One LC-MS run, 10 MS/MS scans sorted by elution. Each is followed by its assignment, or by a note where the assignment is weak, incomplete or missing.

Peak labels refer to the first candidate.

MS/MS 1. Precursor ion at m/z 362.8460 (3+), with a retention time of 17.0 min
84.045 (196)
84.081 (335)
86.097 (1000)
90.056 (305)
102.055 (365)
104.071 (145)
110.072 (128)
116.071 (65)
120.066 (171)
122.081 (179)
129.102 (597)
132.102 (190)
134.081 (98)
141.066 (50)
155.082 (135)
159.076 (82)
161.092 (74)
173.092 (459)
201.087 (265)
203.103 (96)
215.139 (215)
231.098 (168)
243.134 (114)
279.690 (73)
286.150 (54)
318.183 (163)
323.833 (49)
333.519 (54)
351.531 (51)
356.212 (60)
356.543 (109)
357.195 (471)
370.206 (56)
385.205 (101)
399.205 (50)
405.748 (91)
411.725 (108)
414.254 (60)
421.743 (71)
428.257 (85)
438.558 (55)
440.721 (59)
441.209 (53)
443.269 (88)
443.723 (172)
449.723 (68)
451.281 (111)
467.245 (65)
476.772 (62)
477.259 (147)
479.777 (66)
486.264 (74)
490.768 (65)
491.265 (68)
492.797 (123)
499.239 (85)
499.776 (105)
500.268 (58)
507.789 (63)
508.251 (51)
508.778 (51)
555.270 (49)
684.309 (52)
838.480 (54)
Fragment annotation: y1 (90.056) | y2 (161.092) | y8++ (443.723) | y9++ (508.251) | b2 (201.087) | b9++ (499.239) | y8-CH4SO++ (411.725) | a2 (173.092) | int(ELEK) (500.268) | imm E-H2O (84.045) | imm K-NH3 (84.081) | imm L/I (86.097) | imm E (102.055) | imm H (110.072)
Best match: AELEKHM[Oxidation]AAA, probability 0.40 or AERPGTNSTGP, probability 0.20 or something else, probability 0.40
More than one sequence is compatible with the scan.
Observed mass: 1085.516 Da

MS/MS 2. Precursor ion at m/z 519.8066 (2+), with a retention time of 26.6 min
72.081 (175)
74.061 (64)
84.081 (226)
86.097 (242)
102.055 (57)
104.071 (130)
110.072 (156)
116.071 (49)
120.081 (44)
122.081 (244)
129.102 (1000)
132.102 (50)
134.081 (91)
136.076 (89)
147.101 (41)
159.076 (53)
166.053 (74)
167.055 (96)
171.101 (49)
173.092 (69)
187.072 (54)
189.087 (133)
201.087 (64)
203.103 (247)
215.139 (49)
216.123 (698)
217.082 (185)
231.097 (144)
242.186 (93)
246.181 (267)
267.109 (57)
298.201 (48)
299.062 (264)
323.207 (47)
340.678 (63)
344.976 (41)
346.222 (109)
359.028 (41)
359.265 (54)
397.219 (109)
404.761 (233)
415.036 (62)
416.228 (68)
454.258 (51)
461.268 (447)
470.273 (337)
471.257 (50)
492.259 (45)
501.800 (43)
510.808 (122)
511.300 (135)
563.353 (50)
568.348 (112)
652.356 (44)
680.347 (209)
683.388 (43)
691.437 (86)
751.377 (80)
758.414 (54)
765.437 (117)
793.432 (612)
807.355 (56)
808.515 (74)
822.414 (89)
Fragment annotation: no ion series assigned
Best match: not identified
Observed mass: 1037.599 Da

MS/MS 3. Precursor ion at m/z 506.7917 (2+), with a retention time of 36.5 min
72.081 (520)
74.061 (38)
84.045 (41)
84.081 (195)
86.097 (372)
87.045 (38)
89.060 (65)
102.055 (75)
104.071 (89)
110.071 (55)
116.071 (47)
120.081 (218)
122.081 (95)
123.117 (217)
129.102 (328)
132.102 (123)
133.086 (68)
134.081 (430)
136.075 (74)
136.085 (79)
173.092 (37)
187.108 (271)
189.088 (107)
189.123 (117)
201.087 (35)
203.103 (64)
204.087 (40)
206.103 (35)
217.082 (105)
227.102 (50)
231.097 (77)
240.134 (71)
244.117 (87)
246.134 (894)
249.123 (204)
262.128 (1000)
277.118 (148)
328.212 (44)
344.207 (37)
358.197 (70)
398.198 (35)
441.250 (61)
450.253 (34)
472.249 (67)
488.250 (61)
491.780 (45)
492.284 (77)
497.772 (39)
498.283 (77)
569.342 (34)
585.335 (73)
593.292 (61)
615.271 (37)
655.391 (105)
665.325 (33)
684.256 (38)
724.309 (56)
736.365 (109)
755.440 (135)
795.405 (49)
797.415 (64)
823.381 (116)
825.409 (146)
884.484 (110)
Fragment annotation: y4 (472.249) | y5 (585.335) | y7 (755.440) | y8 (884.484) | b2-H2O (240.134) | prec-NH3++ (498.283) | imm E-H2O (84.045) | imm K-NH3 (84.081) | imm L/I (86.097) | imm E (102.055)
Best match: KEGILPERA, probability 0.75 or something else, probability 0.25
Observed mass: 1011.569 Da

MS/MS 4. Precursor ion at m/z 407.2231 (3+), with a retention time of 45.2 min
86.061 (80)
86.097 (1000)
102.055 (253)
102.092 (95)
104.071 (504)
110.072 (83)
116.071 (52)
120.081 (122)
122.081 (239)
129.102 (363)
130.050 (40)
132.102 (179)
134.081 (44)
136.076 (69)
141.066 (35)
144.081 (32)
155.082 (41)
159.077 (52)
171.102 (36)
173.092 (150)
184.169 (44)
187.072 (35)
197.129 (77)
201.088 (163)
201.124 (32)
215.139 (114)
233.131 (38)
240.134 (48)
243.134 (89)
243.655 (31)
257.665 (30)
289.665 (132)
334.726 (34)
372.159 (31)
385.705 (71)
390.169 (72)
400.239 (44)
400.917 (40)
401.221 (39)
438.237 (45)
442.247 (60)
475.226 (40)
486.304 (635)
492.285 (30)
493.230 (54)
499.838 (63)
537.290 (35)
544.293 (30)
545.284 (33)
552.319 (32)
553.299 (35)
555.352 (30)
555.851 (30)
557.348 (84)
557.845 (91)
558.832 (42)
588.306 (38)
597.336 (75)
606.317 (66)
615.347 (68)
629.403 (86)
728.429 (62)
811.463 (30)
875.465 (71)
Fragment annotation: no ion series assigned
Best match: not identified
Observed mass: 1218.647 Da

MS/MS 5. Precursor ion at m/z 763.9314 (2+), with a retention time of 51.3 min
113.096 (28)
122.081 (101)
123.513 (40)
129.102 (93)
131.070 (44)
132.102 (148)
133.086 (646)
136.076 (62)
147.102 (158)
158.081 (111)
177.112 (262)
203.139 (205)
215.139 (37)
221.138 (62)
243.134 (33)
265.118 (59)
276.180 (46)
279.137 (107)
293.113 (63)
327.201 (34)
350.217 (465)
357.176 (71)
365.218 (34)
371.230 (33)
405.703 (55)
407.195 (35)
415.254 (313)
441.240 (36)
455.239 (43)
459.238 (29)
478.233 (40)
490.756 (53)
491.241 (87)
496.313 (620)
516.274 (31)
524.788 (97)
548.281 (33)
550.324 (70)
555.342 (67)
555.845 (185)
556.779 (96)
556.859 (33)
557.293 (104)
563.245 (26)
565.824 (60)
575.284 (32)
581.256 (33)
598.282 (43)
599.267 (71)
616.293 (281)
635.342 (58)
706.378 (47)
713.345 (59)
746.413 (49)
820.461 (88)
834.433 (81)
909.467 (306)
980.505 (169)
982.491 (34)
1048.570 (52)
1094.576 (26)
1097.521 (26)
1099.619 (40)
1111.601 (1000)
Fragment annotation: no ion series assigned
Best match: unknown
Observed mass: 1525.848 Da

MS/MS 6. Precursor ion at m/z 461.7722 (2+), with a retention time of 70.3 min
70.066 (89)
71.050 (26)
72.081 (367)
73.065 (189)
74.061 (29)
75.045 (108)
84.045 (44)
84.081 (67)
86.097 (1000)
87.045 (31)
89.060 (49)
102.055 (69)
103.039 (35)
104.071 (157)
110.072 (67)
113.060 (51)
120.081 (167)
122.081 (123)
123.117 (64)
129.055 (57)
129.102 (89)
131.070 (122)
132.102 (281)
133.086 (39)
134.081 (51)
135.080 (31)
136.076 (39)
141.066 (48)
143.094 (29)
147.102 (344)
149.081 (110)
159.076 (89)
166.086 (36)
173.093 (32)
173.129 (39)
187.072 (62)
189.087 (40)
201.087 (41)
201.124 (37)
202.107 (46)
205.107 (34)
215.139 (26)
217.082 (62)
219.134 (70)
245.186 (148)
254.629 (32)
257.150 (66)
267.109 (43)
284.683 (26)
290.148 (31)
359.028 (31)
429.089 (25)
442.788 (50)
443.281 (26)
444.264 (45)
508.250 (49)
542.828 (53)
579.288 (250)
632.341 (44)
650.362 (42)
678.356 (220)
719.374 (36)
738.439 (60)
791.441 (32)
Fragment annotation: y1 (132.102) | y2 (245.186) | b2 (267.109) | b4 (508.250) | b4++ (254.629) | b5 (579.288) | b5++ (290.148) | b6 (678.356) | b7 (791.441) | a6 (650.362) | imm V (72.081) | imm E-H2O (84.045) | imm L/I (86.097) | imm E (102.055) | imm H (110.072)
Best match: HELQAVLL, probability 0.75 or something else, probability 0.25
Observed mass: 921.530 Da

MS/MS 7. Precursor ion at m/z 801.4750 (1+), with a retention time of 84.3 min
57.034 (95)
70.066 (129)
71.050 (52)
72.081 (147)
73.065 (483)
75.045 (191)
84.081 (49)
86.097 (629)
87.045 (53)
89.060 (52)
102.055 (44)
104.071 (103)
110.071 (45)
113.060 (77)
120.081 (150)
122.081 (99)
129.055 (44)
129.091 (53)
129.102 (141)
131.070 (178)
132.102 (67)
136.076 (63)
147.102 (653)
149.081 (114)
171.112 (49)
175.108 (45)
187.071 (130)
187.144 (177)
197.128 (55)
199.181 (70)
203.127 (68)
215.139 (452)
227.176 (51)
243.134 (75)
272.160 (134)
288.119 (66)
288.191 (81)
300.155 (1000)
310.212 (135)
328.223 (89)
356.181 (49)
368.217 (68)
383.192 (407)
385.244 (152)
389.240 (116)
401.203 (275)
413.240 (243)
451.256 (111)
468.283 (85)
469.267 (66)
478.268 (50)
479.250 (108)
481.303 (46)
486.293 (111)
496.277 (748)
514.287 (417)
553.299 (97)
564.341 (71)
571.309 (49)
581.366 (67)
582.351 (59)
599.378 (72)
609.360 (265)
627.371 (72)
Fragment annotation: y2 (175.108) | y3 (288.191) | y4 (389.240) | b2 (187.071) | b3 (300.155) | b4 (413.240) | b5 (514.287) | b6 (627.371) | b5-H2O (496.277) | b6-H2O (609.360) | a3 (272.160) | a4 (385.244) | a5 (486.293) | a6 (599.378) | int(LIT-H2O) (310.212) | int(LIT) (328.223) | imm V (72.081) | imm L/I (86.097) | imm E (102.055)
Best match: GELITIGV, probability 0.85 or LEGITIVG, probability 0.05
More than one sequence is compatible with the scan.
Modified residues: none | Elemental formula: C36H64N8O12 | Calculated monoisotopic mass: 800.4644 Da | Precursor mass error: +4.2 ppm | Intensity explained: 45% | Source protein: Transient receptor potential cation channel subfamily M member 2 (TRPM2, O94759) | Protein positions: 234-241 | Observed mass: 800.468 Da

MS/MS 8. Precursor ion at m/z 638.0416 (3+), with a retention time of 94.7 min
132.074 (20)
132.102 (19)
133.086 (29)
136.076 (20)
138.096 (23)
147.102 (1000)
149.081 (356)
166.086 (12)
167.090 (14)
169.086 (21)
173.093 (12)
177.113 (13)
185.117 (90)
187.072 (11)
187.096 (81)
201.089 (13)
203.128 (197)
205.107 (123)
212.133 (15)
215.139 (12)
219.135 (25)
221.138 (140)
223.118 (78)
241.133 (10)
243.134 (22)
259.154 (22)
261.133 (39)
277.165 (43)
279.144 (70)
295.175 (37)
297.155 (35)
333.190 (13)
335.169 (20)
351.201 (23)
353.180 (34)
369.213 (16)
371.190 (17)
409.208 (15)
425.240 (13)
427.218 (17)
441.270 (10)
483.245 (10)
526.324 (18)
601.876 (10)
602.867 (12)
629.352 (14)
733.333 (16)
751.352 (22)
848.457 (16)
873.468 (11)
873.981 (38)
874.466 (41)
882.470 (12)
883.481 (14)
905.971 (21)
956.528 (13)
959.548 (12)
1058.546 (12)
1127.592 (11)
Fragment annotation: no ion series assigned
Best match: none found
Observed mass: 1911.103 Da

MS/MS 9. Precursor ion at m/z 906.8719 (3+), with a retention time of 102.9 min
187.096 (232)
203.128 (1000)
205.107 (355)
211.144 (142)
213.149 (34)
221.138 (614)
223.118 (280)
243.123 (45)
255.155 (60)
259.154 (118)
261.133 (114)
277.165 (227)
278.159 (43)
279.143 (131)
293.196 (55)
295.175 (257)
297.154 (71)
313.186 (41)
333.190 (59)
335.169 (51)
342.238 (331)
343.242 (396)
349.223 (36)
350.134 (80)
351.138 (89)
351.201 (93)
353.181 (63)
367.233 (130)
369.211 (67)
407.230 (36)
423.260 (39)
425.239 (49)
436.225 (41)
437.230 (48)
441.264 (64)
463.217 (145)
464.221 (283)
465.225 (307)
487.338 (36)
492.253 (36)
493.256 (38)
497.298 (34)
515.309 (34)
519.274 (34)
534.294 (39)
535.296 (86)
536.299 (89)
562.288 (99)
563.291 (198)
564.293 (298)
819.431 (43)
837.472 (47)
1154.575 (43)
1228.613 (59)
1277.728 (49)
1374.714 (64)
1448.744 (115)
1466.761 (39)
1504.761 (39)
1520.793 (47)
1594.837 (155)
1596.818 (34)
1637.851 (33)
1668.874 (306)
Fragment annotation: no ion series assigned
Best match: not identified
Observed mass: 2717.594 Da

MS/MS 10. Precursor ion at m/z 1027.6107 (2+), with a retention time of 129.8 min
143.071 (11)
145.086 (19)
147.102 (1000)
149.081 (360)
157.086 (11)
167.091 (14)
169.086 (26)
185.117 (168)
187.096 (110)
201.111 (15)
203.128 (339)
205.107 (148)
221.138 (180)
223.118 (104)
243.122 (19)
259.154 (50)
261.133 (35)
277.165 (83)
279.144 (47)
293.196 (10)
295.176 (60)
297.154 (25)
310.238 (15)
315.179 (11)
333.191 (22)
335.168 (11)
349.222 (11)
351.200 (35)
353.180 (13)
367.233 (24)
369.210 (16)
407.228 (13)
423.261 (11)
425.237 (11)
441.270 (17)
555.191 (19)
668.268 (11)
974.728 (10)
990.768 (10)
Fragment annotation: no ion series assigned
Best match: no peptide assigned
Observed mass: 2053.207 Da

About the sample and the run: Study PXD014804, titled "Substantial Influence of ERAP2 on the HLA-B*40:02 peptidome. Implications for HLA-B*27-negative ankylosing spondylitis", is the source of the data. The sample analysed here came from Homo sapiens. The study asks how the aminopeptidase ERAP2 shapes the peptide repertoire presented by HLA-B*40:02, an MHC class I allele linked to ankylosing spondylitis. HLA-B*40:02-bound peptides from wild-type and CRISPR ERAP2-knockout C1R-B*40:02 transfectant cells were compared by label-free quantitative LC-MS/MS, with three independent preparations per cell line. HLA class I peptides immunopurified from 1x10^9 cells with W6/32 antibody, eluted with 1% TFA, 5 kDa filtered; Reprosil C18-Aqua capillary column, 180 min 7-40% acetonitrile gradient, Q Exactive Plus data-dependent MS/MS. The sample: strain: HMy2.C1R transfected with HLA-B*40:02; material: B lymphoblastoid cells; extract: HLA class I-bound peptides (W6/32 immunoaffinity, acid elution). These peptides were analyzed without prior protease digestion. Precursor fragmentation: HCD.